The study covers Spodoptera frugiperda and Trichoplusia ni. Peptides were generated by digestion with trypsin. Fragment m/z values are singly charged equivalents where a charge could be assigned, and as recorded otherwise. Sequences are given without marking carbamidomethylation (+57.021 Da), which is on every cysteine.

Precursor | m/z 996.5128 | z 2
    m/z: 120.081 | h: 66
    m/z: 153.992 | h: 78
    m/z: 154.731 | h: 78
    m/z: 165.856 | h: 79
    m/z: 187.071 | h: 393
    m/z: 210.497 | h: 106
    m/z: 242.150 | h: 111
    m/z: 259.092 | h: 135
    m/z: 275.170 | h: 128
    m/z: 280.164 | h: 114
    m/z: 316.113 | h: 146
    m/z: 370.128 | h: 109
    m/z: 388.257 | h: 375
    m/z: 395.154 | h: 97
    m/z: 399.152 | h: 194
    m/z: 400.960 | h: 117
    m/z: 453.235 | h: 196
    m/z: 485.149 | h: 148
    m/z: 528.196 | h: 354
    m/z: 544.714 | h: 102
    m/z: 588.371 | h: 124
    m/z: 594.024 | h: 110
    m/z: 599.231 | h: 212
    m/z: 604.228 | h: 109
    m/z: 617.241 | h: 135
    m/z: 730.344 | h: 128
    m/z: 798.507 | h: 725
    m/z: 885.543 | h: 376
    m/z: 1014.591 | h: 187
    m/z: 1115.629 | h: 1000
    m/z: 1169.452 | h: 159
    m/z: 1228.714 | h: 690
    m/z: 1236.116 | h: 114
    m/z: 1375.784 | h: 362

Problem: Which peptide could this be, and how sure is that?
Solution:
* ETGEEAFLTESPLSILQK [secure, 99%]

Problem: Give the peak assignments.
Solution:
120.081 → immonium F
187.071 → int GE
242.150 → int LQ
259.092 → int EE
275.170 → y2
316.113 → int GEE
388.257 → y3
399.152 → b4-H2O
528.196 → b5-H2O
588.371 → y5
599.231 → b6-H2O
617.241 → b6
798.507 → y7
885.543 → y8
1014.591 → y9
1115.629 → y10
1228.714 → y11
1375.784 → y12